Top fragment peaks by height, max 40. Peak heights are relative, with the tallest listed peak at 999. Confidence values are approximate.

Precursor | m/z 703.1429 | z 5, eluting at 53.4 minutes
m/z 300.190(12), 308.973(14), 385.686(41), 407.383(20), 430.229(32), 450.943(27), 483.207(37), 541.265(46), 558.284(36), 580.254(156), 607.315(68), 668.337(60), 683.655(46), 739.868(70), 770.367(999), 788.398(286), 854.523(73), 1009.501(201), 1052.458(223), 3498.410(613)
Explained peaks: 770.367 = y7; 788.398 = y14++; 1052.458 = b8; 580.254 = PPPC(+57.02)Q internal; 739.868 = y13++; 541.265 = y5-NH3; 385.686 = y7++; 558.284 = y5; 430.229 = y4
First choice: KYPWTC(+57.02)TDIEGITSGVQPPPC(+57.02)QLLPDQGPEK - 0.60

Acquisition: Peptides were produced with trypsin as the protease. These spectra were measured on Q Exactive.